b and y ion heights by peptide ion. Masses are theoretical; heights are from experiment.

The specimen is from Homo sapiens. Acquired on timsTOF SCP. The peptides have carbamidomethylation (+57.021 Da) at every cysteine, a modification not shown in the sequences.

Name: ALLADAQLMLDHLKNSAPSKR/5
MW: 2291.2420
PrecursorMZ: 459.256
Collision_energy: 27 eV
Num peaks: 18
298.213 333 b3
369.250 488 b4
390.246 466 y3
484.277 340 b5
487.299 999 y4
500.799 281 y9(2+)
555.314 303 b6
558.336 629 y5
569.328 385 y10(2+)
626.841 385 y11(2+)
645.368 466 y6
683.383 318 y12(2+)
703.379 348 b13(2+)
748.904 644 y13(2+)
759.411 163 y7
805.446 637 y14(2+)
887.506 207 y8
1000.590 244 y9

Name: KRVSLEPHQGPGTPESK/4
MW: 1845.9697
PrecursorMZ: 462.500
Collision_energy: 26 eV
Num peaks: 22
234.145 560 y2
236.156 568 b4(2+)
357.219 456 b6(2+)
363.187 586 y3
384.272 310 b3
405.745 594 b7(2+)
460.240 999 y4
471.304 568 b4
474.275 680 b8(2+)
538.304 301 b9(2+)
566.815 921 b10(2+)
567.781 362 y11(2+)
584.388 439 b5
618.309 508 y6
643.852 327 b12(2+)
694.376 508 b13(2+)
713.430 474 b6
715.362 396 y7
772.384 233 y8
810.483 258 b7
900.442 190 y9
947.542 362 b8

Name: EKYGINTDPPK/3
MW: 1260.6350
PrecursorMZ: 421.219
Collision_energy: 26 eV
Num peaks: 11
211.108 676 b3(2+)
244.166 543 y2
296.160 531 b5(2+)
341.218 999 y3
421.208 375 b3
456.245 497 y4
461.219 260 b8(2+)
478.230 335 b4
557.293 347 y5
671.336 387 y6
806.404 52 b7

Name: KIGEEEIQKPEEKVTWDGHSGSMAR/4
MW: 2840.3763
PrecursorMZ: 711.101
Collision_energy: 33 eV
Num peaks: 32
242.186 833 b2
299.208 318 b3
304.645 424 y6(2+)
373.174 538 y7(2+)
377.197 136 y3
401.685 969 y8(2+)
464.229 999 y4
464.243 340 b8(2+)
521.250 553 y5
552.238 469 y10(2+)
557.293 348 b5
602.762 204 y11(2+)
608.282 787 y6
652.296 787 y12(2+)
686.336 477 b6
705.859 409 b12(2+)
716.344 401 y13(2+)
745.341 394 y7
780.865 348 y14(2+)
799.420 484 b7
802.362 885 y8
845.386 409 y15(2+)
893.912 454 y16(2+)
917.389 189 y9
927.478 348 b8
957.960 477 y17(2+)
1020.518 568 b17(2+)
1021.989 507 y18(2+)
1055.573 174 b9
1103.469 174 y10
1204.516 469 y11
1207.574 227 y21(2+)

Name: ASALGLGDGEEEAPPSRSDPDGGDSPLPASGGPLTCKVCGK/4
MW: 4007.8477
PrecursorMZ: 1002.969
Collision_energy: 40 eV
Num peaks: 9
296.168 855 y5(2+)
364.165 834 y3
400.219 700 b5
463.233 679 y4
513.303 731 b6
588.797 999 y11(2+)
632.313 731 y12(2+)
685.352 216 b8
1062.543 134 y9

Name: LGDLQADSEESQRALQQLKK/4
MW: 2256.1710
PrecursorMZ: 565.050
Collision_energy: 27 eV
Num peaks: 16
275.208 704 y2
286.140 852 b3
399.224 558 b4
516.350 400 y4
527.282 883 b5
556.849 799 y9(2+)
598.320 442 b6
600.365 873 y10(2+)
644.409 231 y5
664.886 915 y11(2+)
715.331 999 b13(2+)
729.407 662 y12(2+)
772.923 494 y13(2+)
830.437 894 y14(2+)
865.955 515 y15(2+)
929.984 704 y16(2+)

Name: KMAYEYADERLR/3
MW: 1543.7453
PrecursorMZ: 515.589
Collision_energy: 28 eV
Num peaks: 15
287.177 448 y4(2+)
288.203 463 y2
444.304 237 y3
461.741 273 y7(2+)
494.243 190 b4
526.262 659 y8(2+)
573.347 263 y4
607.794 397 y9(2+)
643.312 999 y10(2+)
688.374 268 y5
708.832 422 y11(2+)
759.411 134 y6
786.349 190 b6
922.474 304 y7
1051.517 175 y8

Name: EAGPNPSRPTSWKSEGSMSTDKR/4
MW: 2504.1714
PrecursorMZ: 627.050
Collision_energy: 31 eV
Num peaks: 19
258.108 218 b3
303.214 999 y2
418.241 345 y3
441.211 718 y8(2+)
505.732 591 y9(2+)
519.289 267 y4
549.248 619 y10(2+)
606.321 563 y5
613.296 373 y11(2+)
653.289 387 b7
706.335 295 y12(2+)
737.361 422 y6
824.393 443 y7
841.400 317 b16(2+)
848.902 514 y15(2+)
881.415 682 y8
1010.457 134 y9
1018.995 281 y18(2+)
1076.016 317 y19(2+)

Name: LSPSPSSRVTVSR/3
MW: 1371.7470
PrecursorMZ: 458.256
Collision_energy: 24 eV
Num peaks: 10
262.151 129 y2
406.717 342 b8(2+)
446.254 228 y8(2+)
462.267 52 y4
494.780 999 y9(2+)
538.296 539 y10(2+)
561.336 362 y5
586.823 999 y11(2+)
630.339 642 y12(2+)
804.469 47 y7

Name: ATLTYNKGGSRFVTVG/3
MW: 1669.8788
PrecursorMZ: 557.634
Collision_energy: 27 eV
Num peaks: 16
504.285 375 y10(2+)
550.287 315 b5
561.307 618 y11(2+)
575.304 631 b11(2+)
642.838 999 y12(2+)
648.838 467 b12(2+)
693.362 782 y13(2+)
698.373 315 b13(2+)
748.896 907 b14(2+)
749.904 664 y14(2+)
798.431 480 b15(2+)
800.428 467 y15(2+)
822.447 66 y8
879.468 493 y9
1007.563 59 y10
1121.606 335 y11